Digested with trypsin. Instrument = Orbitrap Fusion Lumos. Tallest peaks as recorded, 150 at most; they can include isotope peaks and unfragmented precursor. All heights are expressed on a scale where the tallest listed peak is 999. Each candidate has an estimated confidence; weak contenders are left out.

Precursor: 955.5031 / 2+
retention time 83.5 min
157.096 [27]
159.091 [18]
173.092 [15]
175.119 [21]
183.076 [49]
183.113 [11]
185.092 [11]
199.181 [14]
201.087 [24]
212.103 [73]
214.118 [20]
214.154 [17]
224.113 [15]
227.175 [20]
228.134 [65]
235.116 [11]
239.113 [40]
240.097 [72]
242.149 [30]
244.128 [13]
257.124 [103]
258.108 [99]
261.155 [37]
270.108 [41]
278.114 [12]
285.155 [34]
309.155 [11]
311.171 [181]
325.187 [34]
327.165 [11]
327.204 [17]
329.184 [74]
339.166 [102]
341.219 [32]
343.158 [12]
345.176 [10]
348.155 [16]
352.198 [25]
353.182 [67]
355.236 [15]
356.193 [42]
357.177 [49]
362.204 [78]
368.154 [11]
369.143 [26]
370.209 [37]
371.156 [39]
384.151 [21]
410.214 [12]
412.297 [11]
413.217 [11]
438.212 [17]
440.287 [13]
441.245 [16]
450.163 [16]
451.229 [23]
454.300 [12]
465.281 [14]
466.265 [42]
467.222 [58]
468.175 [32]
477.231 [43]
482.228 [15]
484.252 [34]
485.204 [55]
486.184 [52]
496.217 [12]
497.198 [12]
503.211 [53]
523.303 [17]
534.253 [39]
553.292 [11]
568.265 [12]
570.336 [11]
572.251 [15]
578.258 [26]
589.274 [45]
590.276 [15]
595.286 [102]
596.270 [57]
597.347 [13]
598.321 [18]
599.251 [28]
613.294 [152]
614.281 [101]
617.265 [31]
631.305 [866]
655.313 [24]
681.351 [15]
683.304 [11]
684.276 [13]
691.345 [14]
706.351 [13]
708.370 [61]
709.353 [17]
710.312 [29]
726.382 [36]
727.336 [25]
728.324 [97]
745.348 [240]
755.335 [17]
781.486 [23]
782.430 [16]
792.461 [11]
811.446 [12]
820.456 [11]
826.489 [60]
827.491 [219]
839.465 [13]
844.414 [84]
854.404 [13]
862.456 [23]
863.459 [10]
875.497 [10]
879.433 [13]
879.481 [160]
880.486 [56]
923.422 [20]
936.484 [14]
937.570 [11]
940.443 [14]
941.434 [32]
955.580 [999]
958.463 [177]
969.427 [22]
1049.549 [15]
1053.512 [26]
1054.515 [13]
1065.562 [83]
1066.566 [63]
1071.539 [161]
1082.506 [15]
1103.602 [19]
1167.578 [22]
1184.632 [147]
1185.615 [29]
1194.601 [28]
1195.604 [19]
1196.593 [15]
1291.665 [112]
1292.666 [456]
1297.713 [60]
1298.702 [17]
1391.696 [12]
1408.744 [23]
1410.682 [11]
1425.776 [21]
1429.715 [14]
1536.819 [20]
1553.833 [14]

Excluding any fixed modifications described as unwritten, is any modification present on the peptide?
Modifications to report: none.

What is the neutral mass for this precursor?
(m/z − 1.00728) × 2 = 1908.992 Da.

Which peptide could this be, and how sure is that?
EAGVQQILLNVNPGDTNK
Estimated confidence: 99%

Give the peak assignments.
631.305 = y6, 745.348 = y7, 311.171 = VNP internal, 958.463 = y9, 1071.539 = y10, 613.294 = b6, 1184.632 = y11, 257.124 = QQ internal, 339.166 = b4-H2O, 595.286 = b6-H2O, 614.281 = y6-NH3, 258.108 = b3, 728.324 = y7-NH3, 844.414 = y8, 362.204 = y3, 329.184 = a4, 212.103 = NP internal, 240.097 = b3-H2O, 228.134 = VQ internal, 708.370 = b7-H2O, 1297.713 = y12, 467.222 = b5-H2O, 596.270 = b6-NH3, 183.076 = b2-H2O, 357.177 = b4, 477.231 = y4, 356.193 = VQQ internal, 270.108 = PGD internal, 371.156 = PGDT internal, 534.253 = y5, 370.209 = QQI internal, 261.155 = y2, 726.382 = b7, 285.155 = GVQ internal, 341.219 = LLN internal, 941.434 = y9-NH3, 242.149 = QI internal, 157.096 = GV internal, 727.336 = y7-H2O, 201.087 = b2, 1408.744 = y13-NH3, 384.151 = NPGD internal, 1425.776 = y13, 227.175 = IL internal, 214.118 = NV internal, 709.353 = b7-NH3, 327.204 = LNV internal, 214.154 = QI-CO internal, 441.245 = LNVN internal, 355.236 = QIL internal, 173.092 = a2, 940.443 = y9-H2O, 1553.833 = y14, 199.181 = IL-CO internal, 839.465 = b8, 244.128 = y2-NH3, 440.287 = LLNV internal, 454.300 = ILLN internal, 413.217 = GVQQ internal, 345.176 = y3-NH3